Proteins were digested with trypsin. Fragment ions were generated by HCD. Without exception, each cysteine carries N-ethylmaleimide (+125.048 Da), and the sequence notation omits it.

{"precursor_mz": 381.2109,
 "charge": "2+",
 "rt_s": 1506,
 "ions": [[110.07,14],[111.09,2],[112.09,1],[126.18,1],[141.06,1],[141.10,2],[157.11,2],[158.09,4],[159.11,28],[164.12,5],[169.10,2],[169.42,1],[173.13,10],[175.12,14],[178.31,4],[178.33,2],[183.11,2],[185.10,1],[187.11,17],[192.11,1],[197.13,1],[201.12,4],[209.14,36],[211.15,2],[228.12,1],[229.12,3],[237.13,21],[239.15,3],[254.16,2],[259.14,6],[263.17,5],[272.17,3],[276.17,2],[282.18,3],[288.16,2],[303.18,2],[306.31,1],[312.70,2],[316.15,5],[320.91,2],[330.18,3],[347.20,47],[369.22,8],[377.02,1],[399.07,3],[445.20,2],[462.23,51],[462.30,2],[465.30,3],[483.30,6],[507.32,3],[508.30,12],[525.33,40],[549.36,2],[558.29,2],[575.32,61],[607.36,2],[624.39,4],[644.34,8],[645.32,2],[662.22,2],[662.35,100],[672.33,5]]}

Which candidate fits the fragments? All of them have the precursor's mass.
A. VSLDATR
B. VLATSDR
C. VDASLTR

The peptide is VSLDATR (A). How many b and y ions match? 8 for A, 2 for B and 3 for C.

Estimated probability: 99%
Annotation: 112.09 (immonium R-NH3) | 157.11 (y1-H2O) | 158.09 (y1-NH3) | 159.11 (a2) | 169.10 (b2-H2O) | 173.13 (int(SL-CO)) | 175.12 (y1) | 183.11 (int(SL-H2O)) | 187.11 (b2) | 201.12 (int(SL)) | 229.12 (int(LD)) | 259.14 (y2-NH3) | 276.17 (y2) | 282.18 (b3-H2O) | 288.16 (y5^2) | 316.15 (int(SLD)) | 330.18 (y3-NH3) | 347.20 (y3) | 445.20 (y4-NH3) | 462.23 (y4) | 558.29 (y5-NH3) | 575.32 (y5) | 644.34 (y6-H2O) | 645.32 (y6-NH3) | 662.35 (y6)